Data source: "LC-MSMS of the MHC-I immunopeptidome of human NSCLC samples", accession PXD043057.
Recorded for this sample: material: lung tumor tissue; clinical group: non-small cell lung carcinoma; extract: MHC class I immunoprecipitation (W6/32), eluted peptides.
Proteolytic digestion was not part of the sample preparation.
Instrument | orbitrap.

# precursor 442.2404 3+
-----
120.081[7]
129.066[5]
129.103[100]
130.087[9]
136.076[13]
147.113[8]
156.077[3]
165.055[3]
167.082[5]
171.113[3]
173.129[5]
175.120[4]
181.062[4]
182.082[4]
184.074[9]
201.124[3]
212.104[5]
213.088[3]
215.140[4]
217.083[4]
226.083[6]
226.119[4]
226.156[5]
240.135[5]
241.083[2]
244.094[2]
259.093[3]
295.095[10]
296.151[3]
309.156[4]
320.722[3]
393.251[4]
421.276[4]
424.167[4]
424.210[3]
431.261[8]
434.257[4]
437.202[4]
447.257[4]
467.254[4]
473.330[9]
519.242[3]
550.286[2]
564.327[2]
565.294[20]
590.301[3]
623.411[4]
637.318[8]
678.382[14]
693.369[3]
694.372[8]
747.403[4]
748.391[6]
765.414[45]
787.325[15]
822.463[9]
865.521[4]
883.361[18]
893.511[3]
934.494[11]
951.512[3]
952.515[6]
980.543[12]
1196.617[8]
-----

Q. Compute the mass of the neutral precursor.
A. By the relation M = (m/z − 1.00728) × 3, M is 1323.699 Da.

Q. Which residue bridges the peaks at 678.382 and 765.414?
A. The gap equals 87.032 and corresponds to serine (S), which has a residue mass of 87.032.

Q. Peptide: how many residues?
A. It has 11 residues.

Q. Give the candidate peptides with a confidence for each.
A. KTDSKSIMRMK [confident]

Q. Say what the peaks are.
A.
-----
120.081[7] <?>
129.066[5] <?>
129.103[100] <y1-H2O>
130.087[9] <y1-NH3>
136.076[13] <?>
147.113[8] <y1>
156.077[3] <?>
165.055[3] <?>
167.082[5] <?>
171.113[3] <?>
173.129[5] <?>
175.120[4] <?>
181.062[4] <?>
182.082[4] <?>
184.074[9] <?>
201.124[3] <?>
212.104[5] <?>
213.088[3] <?>
215.140[4] <?>
217.083[4] <?>
226.083[6] <?>
226.119[4] <?>
226.156[5] <?>
240.135[5] <?>
241.083[2] <?>
244.094[2] <?>
259.093[3] <?>
295.095[10] <?>
296.151[3] <?>
309.156[4] <?>
320.722[3] <?>
393.251[4] <?>
421.276[4] <?>
424.167[4] <?>
424.210[3] <?>
431.261[8] <?>
434.257[4] <y3>
437.202[4] <?>
447.257[4] <y7^2>
467.254[4] <?>
473.330[9] <?>
519.242[3] <?>
550.286[2] <?>
564.327[2] <?>
565.294[20] <y4>
590.301[3] <y10-NH3^2>
623.411[4] <?>
637.318[8] <?>
678.382[14] <y5>
693.369[3] <?>
694.372[8] <?>
747.403[4] <y6-H2O>
748.391[6] <y6-NH3>
765.414[45] <y6>
787.325[15] <?>
822.463[9] <?>
865.521[4] <?>
883.361[18] <?>
893.511[3] <y7>
934.494[11] <?>
951.512[3] <?>
952.515[6] <?>
980.543[12] <y8>
1196.617[8] <y10>
-----